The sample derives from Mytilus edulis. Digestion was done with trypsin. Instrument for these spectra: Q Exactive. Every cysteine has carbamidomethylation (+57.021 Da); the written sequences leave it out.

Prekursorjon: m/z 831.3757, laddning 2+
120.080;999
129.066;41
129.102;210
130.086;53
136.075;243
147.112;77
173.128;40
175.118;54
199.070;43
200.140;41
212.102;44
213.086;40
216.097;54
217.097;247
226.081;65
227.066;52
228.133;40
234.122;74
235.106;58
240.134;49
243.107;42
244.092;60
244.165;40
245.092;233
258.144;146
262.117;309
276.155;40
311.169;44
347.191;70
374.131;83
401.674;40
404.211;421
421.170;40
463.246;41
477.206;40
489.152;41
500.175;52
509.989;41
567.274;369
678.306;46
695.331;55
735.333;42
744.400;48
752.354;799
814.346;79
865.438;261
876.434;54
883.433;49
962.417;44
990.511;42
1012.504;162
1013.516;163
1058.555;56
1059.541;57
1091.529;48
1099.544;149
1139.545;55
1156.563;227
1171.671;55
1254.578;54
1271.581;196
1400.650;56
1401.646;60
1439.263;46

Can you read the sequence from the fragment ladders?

Precursor m/z 831.3757 at 2+ works out to 1660.737 Da neutral mass.

The y ions, taken from the C-terminus, build up from water plus a proton (19.018):
y1 147.112: +128.094 = K
y2 276.155: +129.043 = E
y3 347.191: +71.036 = A
y4 404.211: +57.020 = G
y5 567.274: +163.063 = Y
y6 695.331: +128.057 = Q
y7 752.354: +57.023 = G
y8 865.438: +113.084 = L/I
y9 1012.504: +147.066 = F
y10 1099.544: +87.040 = S
y11 1156.563: +57.019 = G
y12 1271.581: +115.018 = D
From the final y ion to the full peptide (MH+): 390.16 = a gap, left open

Reading, N- to C-terminus: <390.16>DGSFLGQYGAEK (unresolved stretches are given as masses). L stands for leucine or isoleucine, which have the same mass.

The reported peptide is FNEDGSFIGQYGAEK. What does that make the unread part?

- FNE: calculated 390.154, observed 390.16
The peptide's calculated mass is 1660.737 Da.

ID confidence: near certain, 99%
Assignments: immonium F = 120.08 | int(GA) = 129.07 | y1-H2O = 129.10 | y1-NH3 = 130.09 | immonium Y = 136.08 | y1 = 147.11 | int(NE-CO) = 216.10 | int(SF-H2O) = 217.10 | int(NE-H2O) = 226.08 | a2 = 234.12 | int(SF) = 235.11 | int(NE) = 244.09 | b2-NH3 = 245.09 | y2-H2O = 258.14 | b2 = 262.12 | y2 = 276.16 | y3 = 347.19 | b3-NH3 = 374.13 | y4 = 404.21 | int(YGAE) = 421.17 | b4-NH3 = 489.15 | y5 = 567.27 | y6-NH3 = 678.31 | y6 = 695.33 | y7-NH3 = 735.33 | y7 = 752.35 | y8 = 865.44 | y9 = 1012.50 | y9 iso1 = 1013.52 | y10 = 1099.54 | y11-NH3 = 1139.55 | y11 = 1156.56 | y12 = 1271.58